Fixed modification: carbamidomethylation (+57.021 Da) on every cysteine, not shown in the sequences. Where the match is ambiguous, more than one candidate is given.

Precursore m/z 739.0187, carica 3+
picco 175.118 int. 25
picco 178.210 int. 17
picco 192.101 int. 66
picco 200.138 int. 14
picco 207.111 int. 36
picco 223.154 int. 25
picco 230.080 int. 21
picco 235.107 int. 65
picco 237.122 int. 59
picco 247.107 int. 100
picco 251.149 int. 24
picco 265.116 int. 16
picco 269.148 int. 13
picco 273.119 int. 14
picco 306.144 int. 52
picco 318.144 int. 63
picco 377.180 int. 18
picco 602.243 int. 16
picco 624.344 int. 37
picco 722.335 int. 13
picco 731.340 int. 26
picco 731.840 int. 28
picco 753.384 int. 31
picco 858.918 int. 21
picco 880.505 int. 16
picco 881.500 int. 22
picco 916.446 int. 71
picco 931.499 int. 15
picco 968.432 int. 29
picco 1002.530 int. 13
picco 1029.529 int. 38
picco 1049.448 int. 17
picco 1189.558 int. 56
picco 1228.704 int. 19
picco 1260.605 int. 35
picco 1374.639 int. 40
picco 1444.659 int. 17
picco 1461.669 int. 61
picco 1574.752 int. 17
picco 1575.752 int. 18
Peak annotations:
y5	624.344
y6 +E	753.384
y7 +Y	916.446
y8 +L	1029.529
y9 +C	1189.558
y10 +A	1260.605
y11 +N	1374.639
y12 +S	1461.669
y12^2	731.340
y13 +L	1574.752
y15^2 +AA	858.918
b2 +YT	265.116
y12-H2O^2	722.335
b2-H2O	247.107
b3-H2O	318.144
b13-H2O	1444.659
a2	237.122
internal AY-CO	207.111
internal AY	235.107
internal SNA	273.119
internal AYA	306.144
internal AYAA	377.180
y12^2 iso1	731.840
y13 iso1	1575.752
Possible sequences:
- YTAYAALSNACLYEGTYRK, probability 0.99
Mods: only the fixed ones
Molecular formula: C99H147N25O31S
Calculated mass: 2214.0416 Da
Precursor error: -3.3 ppm
Matched intensity: 73%
Backbone bonds with an ion: 11 of 18
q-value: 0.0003
Source protein: RagB/SusD domain protein (Fjoh_4815, A5FAF6)
Protein positions: 212-230
Taxon: Flavobacterium johnsoniae
Precursor neutral mass: 2214.034 Da
Order not shown by the fragments: Y1-T2, A3-Y4, G15-K19

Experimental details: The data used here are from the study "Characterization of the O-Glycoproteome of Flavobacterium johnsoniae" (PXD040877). The sample was prepared from Flavobacterium johnsoniae UW101. The sample: strain: UW101; material: soluble fraction; extract: SDS-PAGE gel bands, trypsin digest. Digested with trypsin. Acquisition was done on Orbitrap Fusion Lumos.